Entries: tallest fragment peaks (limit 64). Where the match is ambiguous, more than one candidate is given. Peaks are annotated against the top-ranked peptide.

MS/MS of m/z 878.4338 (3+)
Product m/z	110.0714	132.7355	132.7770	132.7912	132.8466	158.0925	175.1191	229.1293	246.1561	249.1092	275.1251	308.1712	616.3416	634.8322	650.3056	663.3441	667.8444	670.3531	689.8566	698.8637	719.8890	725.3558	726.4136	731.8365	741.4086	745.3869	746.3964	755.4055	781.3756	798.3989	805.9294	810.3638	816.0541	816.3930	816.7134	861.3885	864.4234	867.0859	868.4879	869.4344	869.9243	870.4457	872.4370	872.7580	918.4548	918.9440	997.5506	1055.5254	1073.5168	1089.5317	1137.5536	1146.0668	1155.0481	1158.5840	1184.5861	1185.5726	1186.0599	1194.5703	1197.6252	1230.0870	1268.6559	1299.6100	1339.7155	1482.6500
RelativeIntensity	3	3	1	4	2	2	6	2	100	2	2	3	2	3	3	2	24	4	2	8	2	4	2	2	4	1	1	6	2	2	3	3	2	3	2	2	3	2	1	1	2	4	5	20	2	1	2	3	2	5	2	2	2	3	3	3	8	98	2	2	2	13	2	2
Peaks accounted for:
246.1561 → y(2)
1194.5703 → b(22)^2
667.8444 → y(12)^2
872.7580 → precursor-NH3^3
1299.6100 → b(12)
1186.0599 → b(22)-NH3^2
175.1191 → y(1)
872.4370 → precursor-H2O^3
725.3558 → y(13)^2
1185.5726 → b(22)-H2O^2
1055.5254 → b(10)
1184.5861 → b(11)
308.1712 → b(3)
110.0714 → immonium H
650.3056 → b(12)^2
1155.0481 → y(21)-NH3^2
1073.5168 → y(20)-NH3^2
918.4548 → y(17)^2
229.1293 → y(2)-NH3
731.8365 → b(13)^2
1230.0870 → b(23)^2
781.3756 → b(14)^2
158.0925 → y(1)-NH3
798.3989 → b(7)
616.3416 → y(6)
745.3869 → y(7)
Proposed sequence: LGHYGNRGSLEDYVGNREIAADAR - fairly high
Modifications: none | Monoisotopic mass: 2632.2742 Da | Mass error: +2.0 ppm | Explained intensity: 76% | Backbone bonds with an ion: 11 of 23 | Protein match: ROK family protein (Amuc_0097, B2ULP8) | Location: 174-197 | Taxon: Akkermansia muciniphila | Neutral mass: 2632.280 Da | Residues whose order the peaks leave open: L1-H3, Y4-R7, G8-L10, G15-R17, I19-D22

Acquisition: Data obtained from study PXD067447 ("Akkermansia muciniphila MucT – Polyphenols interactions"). Taxon: Akkermansia muciniphila ATCC BAA-835. Experimental condition: strain: MucT (ATCC BAA-835); material: cells; medium: basal medium; treatment: vehicle control; time: 21 h. Proteins were cut into peptides with trypsin. Instrument = Orbitrap Exploris 480; fragmentation = HCD.